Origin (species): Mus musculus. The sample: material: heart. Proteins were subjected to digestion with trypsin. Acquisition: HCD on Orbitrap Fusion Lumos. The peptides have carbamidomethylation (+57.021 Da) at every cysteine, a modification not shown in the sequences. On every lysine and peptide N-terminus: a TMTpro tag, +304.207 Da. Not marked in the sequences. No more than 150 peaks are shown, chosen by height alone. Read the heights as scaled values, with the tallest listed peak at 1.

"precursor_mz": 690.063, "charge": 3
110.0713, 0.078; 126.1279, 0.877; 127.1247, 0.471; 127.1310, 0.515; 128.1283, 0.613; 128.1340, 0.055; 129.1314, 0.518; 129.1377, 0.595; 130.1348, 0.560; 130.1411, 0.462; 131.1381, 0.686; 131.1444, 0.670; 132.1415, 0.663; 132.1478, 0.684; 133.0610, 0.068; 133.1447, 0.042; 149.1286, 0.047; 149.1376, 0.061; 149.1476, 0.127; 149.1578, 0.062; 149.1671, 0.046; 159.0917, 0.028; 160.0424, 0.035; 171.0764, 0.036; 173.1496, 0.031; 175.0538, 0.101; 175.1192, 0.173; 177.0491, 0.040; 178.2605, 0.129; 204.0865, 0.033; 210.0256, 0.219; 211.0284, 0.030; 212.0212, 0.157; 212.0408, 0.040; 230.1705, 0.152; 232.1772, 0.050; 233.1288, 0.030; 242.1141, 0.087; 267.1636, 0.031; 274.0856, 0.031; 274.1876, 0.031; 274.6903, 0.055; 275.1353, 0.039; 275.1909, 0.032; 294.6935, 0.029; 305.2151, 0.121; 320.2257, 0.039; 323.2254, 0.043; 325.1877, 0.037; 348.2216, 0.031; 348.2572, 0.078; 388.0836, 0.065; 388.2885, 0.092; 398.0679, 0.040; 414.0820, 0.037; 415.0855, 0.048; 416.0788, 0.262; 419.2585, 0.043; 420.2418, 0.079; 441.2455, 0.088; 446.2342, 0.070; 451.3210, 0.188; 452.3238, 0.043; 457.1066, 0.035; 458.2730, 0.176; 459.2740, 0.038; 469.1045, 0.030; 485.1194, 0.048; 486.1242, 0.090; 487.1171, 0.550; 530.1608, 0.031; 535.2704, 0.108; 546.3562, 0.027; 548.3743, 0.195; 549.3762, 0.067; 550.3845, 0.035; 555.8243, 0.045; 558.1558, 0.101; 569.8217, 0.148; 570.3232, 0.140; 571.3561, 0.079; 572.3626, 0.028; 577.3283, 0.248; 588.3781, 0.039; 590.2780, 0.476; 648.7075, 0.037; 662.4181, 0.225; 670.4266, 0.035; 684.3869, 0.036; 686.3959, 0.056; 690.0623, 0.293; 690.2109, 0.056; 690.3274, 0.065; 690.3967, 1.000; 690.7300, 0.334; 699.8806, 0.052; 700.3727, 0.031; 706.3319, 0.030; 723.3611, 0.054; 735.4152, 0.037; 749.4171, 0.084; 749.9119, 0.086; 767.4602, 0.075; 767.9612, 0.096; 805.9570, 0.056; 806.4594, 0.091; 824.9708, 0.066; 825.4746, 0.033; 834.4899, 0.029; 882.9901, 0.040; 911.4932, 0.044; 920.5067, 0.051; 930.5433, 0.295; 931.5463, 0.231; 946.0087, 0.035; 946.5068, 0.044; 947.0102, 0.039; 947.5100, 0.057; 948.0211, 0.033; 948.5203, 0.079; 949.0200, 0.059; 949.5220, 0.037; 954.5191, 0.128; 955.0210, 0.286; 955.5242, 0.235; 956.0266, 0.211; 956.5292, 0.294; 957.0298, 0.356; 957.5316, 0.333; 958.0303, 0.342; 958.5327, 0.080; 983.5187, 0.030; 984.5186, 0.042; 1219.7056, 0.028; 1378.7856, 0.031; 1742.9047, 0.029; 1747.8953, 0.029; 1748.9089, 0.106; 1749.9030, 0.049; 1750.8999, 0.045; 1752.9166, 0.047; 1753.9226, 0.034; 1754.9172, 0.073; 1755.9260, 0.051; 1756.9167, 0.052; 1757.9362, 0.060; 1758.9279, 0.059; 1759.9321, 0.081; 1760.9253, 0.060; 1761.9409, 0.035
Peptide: DDNGKPYVLPSVR
Confidence: 0.99
Lower-ranked matches: nothing close
Share of listed intensity explained: 49%
Bonds covered: 9 of 12
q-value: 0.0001
Source protein: Aspartate aminotransferase, mitochondrial (Got2, P05202)
Protein positions: 69-81
Precursor neutral mass: 2067.167 Da
Fragment ions:
mz,ion
126.1279,reporter
127.1247,reporter
127.1310,reporter
128.1283,reporter
128.1340,reporter
129.1314,reporter
129.1377,reporter
130.1348,reporter
130.1411,reporter
131.1381,reporter
131.1444,reporter
132.1415,reporter
132.1478,reporter
133.1447,reporter
175.1192,y1
274.1876,y2
305.2151,cleaved tag
420.2418,b1
441.2455,y4-NH3
458.2730,y4
459.2740,y4 isotope
535.2704,b2
569.8217,b5++
570.3232,b5++ isotope
571.3561,y5
572.3626,y5 isotope
670.4266,y6
684.3869,prec-NH3+++
690.0623,prec+++
699.8806,b7++
706.3319,b4
749.4171,b8++
749.9119,b8++ isotope
767.4602,y11++
767.9612,y11++ isotope
805.9570,b9++
806.4594,b9++ isotope
824.9708,y12++
825.4746,y12++ isotope
930.5433,y8
931.5463,y8 isotope